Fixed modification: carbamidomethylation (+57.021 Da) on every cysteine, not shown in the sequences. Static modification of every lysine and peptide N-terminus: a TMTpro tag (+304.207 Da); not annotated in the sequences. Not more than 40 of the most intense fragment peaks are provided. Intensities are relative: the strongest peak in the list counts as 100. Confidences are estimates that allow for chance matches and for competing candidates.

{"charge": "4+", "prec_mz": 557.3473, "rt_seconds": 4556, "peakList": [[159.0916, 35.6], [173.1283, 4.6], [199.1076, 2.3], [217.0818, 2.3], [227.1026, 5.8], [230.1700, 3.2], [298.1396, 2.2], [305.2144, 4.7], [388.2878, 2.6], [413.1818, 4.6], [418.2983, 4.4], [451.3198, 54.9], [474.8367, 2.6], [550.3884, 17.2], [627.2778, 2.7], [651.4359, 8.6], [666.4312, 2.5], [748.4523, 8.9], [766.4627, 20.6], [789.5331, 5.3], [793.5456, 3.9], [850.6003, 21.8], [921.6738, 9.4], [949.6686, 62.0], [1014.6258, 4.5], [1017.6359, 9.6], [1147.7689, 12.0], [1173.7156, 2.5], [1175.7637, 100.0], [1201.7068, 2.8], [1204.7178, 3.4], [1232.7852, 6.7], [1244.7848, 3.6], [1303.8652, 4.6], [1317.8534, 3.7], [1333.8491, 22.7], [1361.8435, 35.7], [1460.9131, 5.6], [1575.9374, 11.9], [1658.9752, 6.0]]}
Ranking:
* LKVPEWVDTVK | very high
Modifications: only the fixed ones; Molecular formula: C86[13C]21H175N17[15N]6O26; Error: -0.2 ppm; Bond coverage: 9 of 10; Observed mass: 2225.360 Da
Annotation: Imm-W (159.0916), PE-28 internal (199.1076), DT internal (217.0818), PE internal (227.1026), whole tag (305.2144), PEW internal (413.1818), b1 (418.2983), y1 (451.3198), y2 (550.3884), PEWVD internal (627.2778), y3 (651.4359), y4-18 (748.4523), y4 (766.4627), b2 (850.6003), a3 (921.6738), b3 (949.6686), a5 (1147.7689), b5 (1175.7637), a6 (1333.8491), b6 (1361.8435), b7 (1460.9131), b8 (1575.9374), b9-18 (1658.9752)

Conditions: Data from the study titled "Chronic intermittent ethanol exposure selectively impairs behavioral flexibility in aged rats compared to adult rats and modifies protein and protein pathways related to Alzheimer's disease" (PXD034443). The sample was sourced from Rattus norvegicus. Enzymatic digestion was performed using trypsin. Instrument: Q Exactive HF.